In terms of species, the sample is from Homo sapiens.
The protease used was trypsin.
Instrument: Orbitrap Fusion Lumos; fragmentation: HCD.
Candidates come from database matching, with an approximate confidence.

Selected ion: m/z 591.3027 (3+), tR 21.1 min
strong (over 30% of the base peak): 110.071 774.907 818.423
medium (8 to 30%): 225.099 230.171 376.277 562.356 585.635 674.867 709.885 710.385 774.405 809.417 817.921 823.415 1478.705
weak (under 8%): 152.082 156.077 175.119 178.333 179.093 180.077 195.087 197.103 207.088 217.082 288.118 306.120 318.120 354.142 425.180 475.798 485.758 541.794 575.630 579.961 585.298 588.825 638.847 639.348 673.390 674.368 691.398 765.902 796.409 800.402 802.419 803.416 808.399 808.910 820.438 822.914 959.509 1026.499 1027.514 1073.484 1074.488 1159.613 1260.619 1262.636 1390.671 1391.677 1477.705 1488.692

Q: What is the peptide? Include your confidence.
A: HSEAATAQREEWK(tmt)
Confidence: 0.99

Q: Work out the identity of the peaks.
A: 110.071: imm. H, 197.103: a2, 207.088: b2-H2O, 217.082: int(SE), 225.099: b2, 230.171: tag ion, 288.118: int(SEA), 354.142: b3, 376.277: y1, 425.180: b4, 562.356: y2, 585.298: parent-H2O+++, 638.847: y8++, 639.348: y8++ iso1, 673.390: y3-H2O, 674.368: y9++, 691.398: y3, 709.885: y10++, 774.405: y11++, 803.416: y4-NH3, 808.910: y12-H2O++, 809.417: y12-NH3++, 817.921: y12++, 820.438: y4, 959.509: y5-NH3

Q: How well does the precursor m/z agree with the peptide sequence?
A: Error +0.6 ppm vs. calculated m/z 591.3023.